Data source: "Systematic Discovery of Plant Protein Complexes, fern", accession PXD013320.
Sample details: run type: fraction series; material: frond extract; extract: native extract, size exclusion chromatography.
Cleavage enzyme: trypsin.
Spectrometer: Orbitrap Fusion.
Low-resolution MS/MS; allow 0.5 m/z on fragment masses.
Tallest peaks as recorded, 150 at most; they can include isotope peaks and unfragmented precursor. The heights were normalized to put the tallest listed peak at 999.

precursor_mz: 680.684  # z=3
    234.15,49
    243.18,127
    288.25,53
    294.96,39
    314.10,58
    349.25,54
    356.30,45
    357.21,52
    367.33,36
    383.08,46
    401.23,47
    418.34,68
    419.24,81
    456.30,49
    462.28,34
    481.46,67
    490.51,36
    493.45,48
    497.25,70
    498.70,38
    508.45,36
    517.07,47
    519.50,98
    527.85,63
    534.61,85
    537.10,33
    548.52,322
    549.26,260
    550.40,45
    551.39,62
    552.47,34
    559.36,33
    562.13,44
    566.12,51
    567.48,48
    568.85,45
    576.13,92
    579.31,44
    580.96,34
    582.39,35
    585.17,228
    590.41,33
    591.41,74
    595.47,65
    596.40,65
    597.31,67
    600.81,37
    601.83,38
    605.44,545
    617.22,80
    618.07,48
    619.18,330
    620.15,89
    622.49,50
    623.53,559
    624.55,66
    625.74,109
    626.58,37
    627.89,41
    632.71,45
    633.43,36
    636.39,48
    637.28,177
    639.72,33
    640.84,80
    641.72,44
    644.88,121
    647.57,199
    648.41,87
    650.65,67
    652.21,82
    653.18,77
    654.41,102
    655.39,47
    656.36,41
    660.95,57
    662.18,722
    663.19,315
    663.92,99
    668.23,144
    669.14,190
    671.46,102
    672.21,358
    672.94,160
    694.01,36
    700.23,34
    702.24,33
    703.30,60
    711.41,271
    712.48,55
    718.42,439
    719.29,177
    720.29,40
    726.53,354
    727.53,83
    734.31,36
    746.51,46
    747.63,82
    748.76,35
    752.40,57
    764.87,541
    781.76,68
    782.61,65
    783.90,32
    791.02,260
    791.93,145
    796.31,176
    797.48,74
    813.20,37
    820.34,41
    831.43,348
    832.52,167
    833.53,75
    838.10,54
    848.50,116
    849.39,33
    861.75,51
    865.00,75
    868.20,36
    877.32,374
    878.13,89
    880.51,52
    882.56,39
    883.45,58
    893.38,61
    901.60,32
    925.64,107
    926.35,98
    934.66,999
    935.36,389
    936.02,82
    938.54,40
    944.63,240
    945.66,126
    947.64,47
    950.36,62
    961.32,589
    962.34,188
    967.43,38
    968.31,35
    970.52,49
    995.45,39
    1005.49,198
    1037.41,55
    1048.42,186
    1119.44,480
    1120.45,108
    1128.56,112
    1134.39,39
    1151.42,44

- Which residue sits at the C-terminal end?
  Lysine (K).

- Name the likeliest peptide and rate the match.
  1. TADGDEGGKHQLIVATVSGGK (0.99)

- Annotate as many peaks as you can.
  y19++: 934.66
b13++: 662.18
y19+++: 623.53
y12++ or b12++: 605.44
y8: 718.42
y18++: 877.32
y15++: 726.53
y9 or b9: 831.43
y7: 619.18
y6: 548.52
b14++: 711.41
y16++: 791.02
y10: 944.63
y18+++: 585.17
y8 iso1: 719.29
y3-H2O: 243.18
y10 iso1: 945.66
y17++: 848.50
y7 iso1: 620.15
b8: 703.30
b3: 288.25

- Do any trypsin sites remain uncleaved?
  Total missed: 1 (after K9).

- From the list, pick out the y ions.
  y6, y7, y8, y10, y15, y16, y17, y18 and y19.

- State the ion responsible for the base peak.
  m/z 934.66 is y19++: the last 19 residues (DGDEGGKHQLIVATVSGGK), charge 2+.